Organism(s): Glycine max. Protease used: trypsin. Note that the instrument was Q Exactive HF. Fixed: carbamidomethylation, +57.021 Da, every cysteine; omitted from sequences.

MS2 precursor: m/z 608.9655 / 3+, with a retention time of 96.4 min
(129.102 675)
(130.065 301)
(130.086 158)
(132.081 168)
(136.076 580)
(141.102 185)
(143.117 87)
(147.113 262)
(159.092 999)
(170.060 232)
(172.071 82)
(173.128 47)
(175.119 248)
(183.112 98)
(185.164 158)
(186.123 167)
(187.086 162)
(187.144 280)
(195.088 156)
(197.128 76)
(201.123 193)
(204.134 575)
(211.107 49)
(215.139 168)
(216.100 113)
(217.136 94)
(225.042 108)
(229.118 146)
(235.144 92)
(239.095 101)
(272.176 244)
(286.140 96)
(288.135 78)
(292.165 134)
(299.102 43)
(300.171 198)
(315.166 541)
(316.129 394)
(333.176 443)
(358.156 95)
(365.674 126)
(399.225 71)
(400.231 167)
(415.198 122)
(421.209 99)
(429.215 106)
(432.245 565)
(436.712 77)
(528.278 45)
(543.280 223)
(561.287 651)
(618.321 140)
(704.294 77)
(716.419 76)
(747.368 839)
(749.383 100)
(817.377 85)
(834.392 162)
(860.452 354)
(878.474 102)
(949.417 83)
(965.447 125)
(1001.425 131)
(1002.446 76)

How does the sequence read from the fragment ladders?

Converting the precursor at m/z 608.9655 (3+) to neutral mass gives 1823.875 Da.

From a start of water plus a proton (19.018), the y ions read from the C-terminal end:
y1 147.113: +128.095 = K
y2 204.134: +57.021 = G
y3 333.176: +129.042 = E
y4 432.245: +99.069 = V
y5 561.287: +129.042 = E
y6 747.368: +186.081 = W
y7 860.452: +113.084 = L/I
How far from the last y ion to MH+? 964.43 = an unresolved gap

The b ladder begins at 1.007 (a proton) and is read from the N-terminus:
b2 292.165: +291.158 = a gap that could be K + Y
b3 421.209: +129.044 = E
b(n) 834.392: +413.183 = an unresolved gap
b(n) 965.447: +131.055 = M

So far the sequence reads <gap 291.158>E<gap 413.183>MLWEVEGK, with masses in place of the unread parts. I and L are not distinguished.

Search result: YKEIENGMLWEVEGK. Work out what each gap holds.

291.158: YK, 291.158 by calculation
413.183: IENG, 413.191 by calculation
Its calculated mass is 1823.876 Da, and the precursor gives 1823.875.

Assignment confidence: confident, 99%
Ions assigned:
  129.102 y1-18
  130.086 y1-17
  136.076 imm Y
  147.113 y1
  159.092 imm W
  172.071 internal NG
  186.123 y2-18
  201.123 internal EV-28
  204.134 y2
  211.107 b3^2+
  229.118 internal EV
  272.176 internal LW-28
  286.140 internal VEG
  288.135 internal WE-28
  292.165 b2
  300.171 internal LW
  315.166 y3-18
  316.129 internal WE
  333.176 y3
  365.674 y6-17^2+
  415.198 internal WEV
  421.209 b3
  429.215 internal LWE
  432.245 y4
  528.278 internal LWEV
  543.280 y5-18
  561.287 y5
  747.368 y6
  817.377 b7-17
  834.392 b7
  860.452 y7
  965.447 b8